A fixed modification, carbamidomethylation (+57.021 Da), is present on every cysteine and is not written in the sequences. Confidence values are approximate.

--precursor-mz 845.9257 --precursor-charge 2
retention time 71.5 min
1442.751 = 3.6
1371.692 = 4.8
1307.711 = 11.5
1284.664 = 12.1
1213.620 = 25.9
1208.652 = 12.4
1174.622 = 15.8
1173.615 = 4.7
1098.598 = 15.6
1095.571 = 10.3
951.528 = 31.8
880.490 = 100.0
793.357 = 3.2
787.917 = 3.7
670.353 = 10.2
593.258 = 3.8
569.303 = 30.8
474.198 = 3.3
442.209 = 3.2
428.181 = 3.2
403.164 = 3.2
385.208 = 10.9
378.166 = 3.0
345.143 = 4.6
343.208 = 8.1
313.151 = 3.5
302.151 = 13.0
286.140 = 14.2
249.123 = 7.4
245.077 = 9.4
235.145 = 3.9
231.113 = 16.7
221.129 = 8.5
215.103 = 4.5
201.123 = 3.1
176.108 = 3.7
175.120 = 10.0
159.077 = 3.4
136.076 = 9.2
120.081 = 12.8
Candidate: FTASADFAPITPERPA 0.99
PTMs: none; Formula: C77H115N19O24; Calculated mass: 1689.8362 Da; Error: +0.4 ppm; Explained intensity: 68%; Backbone bonds with an ion: 10 of 15; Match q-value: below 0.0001; Source protein: Allophanate hydrolase subunit 2 (Pden_0322, A1AYU2); Organism: Paracoccus denitrificans; Order not shown by the fragments: F1-T2, P9-I10, P12-E13, R14-A16
Explained peaks:
y3+	343.208
y5+	569.303
y6+	670.353
y8+	880.490
y9+	951.528
y10+	1098.598
y11+	1213.620
y12+	1284.664
y13+	1371.692
b2+	249.123
b6+	593.258
b2-H2O+	231.113
b3-H2O+	302.151
b8-H2O+	793.357
a2+	221.129
internal-AS	159.077
internal-ASAD	345.143
immonium F	120.081

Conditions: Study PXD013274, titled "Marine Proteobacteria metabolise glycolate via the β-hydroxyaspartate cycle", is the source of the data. Species of origin: Paracoccus denitrificans PD1222. Sample details: strain: PD1222; material: cells; time: mid-exponential phase; extract: SDS lysate, tryptic peptides (SP3). Digest: trypsin. Note that the instrument was Q Exactive.